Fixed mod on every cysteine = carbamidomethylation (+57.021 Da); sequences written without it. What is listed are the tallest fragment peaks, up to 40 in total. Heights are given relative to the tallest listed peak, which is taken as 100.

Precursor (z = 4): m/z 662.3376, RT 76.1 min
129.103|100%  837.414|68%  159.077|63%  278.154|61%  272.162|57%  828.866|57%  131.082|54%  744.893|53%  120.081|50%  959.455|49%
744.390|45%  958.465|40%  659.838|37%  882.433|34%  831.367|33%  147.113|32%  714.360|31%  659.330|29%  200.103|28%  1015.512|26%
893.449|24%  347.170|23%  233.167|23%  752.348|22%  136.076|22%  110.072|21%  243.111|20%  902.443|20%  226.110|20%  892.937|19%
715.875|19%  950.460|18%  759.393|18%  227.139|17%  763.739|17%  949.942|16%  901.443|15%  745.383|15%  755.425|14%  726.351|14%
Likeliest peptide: SALFAQINQGEGITSGLKHVSDDMK
Confidence: secure, 99%
Modified residues: none | Theoretical neutral mass: 2645.3119 Da | Intensity explained: 67% | Precursor neutral mass: 2645.321 Da
Assignments:
* 110.072 = imm H
* 120.081 = imm F
* 129.103 = y1-18
* 131.082 = a2
* 147.113 = y1
* 159.077 = b2
* 200.103 = internal AQ
* 243.111 = internal NQ
* 272.162 = b3
* 278.154 = y2
* 347.170 = internal FAQ
* 659.330 = y12^2+
* 715.875 = y13^2+
* 744.390 = y14^2+
* 744.893 = y14^2+ M+1
* 831.367 = y7
* 837.414 = y16^2+
* 892.937 = y17-17^2+
* 901.443 = y17^2+
* 958.465 = y18^2+
* 959.455 = y8

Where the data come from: Species in the dataset: Anolis carolinensis and Pogona vitticeps. Enzyme: trypsin. Peptides were fragmented with HCD and the spectra were recorded on Orbitrap Exploris 480.